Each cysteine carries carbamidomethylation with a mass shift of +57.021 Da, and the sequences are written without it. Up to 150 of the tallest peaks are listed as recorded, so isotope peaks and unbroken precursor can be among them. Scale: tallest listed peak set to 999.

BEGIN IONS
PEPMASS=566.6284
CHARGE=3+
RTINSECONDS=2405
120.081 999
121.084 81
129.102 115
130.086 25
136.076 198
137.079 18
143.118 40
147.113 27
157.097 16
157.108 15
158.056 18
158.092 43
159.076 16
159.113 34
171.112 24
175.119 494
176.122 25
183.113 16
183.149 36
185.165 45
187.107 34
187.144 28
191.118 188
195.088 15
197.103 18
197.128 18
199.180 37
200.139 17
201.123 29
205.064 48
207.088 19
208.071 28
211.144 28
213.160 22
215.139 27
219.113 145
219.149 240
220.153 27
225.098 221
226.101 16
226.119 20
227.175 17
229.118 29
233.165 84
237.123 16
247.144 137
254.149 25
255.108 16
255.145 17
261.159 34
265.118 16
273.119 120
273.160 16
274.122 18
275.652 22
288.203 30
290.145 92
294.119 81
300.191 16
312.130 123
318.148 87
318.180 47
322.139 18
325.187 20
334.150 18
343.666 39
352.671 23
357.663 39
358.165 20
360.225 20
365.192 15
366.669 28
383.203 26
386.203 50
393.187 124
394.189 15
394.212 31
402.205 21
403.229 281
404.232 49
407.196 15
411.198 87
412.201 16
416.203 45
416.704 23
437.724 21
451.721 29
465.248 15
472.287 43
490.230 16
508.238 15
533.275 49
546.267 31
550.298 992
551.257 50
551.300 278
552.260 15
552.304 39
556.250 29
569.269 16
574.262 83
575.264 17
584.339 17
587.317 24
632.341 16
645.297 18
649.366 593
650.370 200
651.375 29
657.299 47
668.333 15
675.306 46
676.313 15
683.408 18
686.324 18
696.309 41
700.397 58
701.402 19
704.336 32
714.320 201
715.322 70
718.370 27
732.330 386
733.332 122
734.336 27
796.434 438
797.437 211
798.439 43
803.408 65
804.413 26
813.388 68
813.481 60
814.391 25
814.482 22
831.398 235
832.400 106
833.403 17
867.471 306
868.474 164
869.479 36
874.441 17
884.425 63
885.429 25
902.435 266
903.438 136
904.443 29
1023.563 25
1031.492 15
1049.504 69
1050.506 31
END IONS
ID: SHSVYTGVAFVFIDR
Estimated probability: 99%
Chemical formula: C79H116N20O22; Monoisotopic mass: 1696.8573 Da; Share of listed intensity explained: 89%; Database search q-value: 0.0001; Measured neutral mass: 1696.863 Da
Peak labels: y1 (175.119), y2 (290.145), y3 (403.229), y4 (550.298), y4^2+ (275.652), y5 (649.366), y5^2+ (325.187), y6 (796.434), y7 (867.471), y9 (1023.563), b2 (225.098), b3 (312.130), b4 (411.198), b5 (574.262), b6 (675.306), b7 (732.330), b7^2+ (366.669), b8 (831.398), b8^2+ (416.203), b9 (902.435), b9^2+ (451.721), b10 (1049.504), y1-18 (157.108), y1-17 (158.092), y2-17 (273.119), y3-17 (386.203), y4-17 (533.275), y5-17 (632.341), b2-18 (207.088), b3-18 (294.119), b4-18 (393.187), b5-18 (556.250), b6-18 (657.299), b7-18 (714.320), b7-18^2+ (357.663), b8-18 (813.388), b8-18^2+ (407.196), b9-18 (884.425), b10-18 (1031.492), a2 (197.103), a4 (383.203), a5 (546.267), a7 (704.336), a8 (803.408), a9 (874.441), int(GV-28) (129.102), int(VA-28) (143.118), int(GV) (157.097), int(TG) (159.076), int(SV-28) (159.113), int(VA) (171.112), int(SV) (187.107), int(AF-28) (191.118), int(ID-28) (201.123), int(AF) (219.113), int(FV-28) (219.149), int(ID) (229.118), int(FI-28) (233.165), int(YT-28) (237.123), int(FV) (247.144), int(FI) (261.159), int(YT) (265.118), int(VAF) (318.180), int(YTG) (322.139), int(VFI) (360.225), int(FVF) (394.212), int(AFVF) (465.248), Imm-F (120.081), Imm-Y (136.076), Imm-F iso1 (121.084), Imm-Y iso1 (137.079), y1 iso1 (176.122), int(FV-28) iso1 (220.153), b2 iso1 (226.101), y2-17 iso1 (274.122), b7-18^2+ iso1 (358.165), b4-18 iso1 (394.189), y3 iso1 (404.232), b4 iso1 (412.201), b8^2+ iso1 (416.704), y4 iso1 (551.300), y4 iso2 (552.304), b5 iso1 (575.264), y5 iso1 (650.370), y5 iso2 (651.375), b6 iso1 (676.313), b7-18 iso1 (715.322), b7 iso1 (733.332), b7 iso2 (734.336), y6 iso1 (797.437), y6 iso2 (798.439), a8 iso1 (804.413), b8-18 iso1 (814.391), b8 iso1 (832.400), b8 iso2 (833.403), y7 iso1 (868.474), y7 iso2 (869.479), b9-18 iso1 (885.429), b9 iso1 (903.438), b9 iso2 (904.443), b10 iso1 (1050.506)

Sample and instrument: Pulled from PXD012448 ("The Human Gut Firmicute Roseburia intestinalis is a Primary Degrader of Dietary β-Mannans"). The biological source of the sample is Roseburia intestinalis L1-82. The protease here was trypsin. Note that the data were acquired on Q Exactive with HCD fragmentation.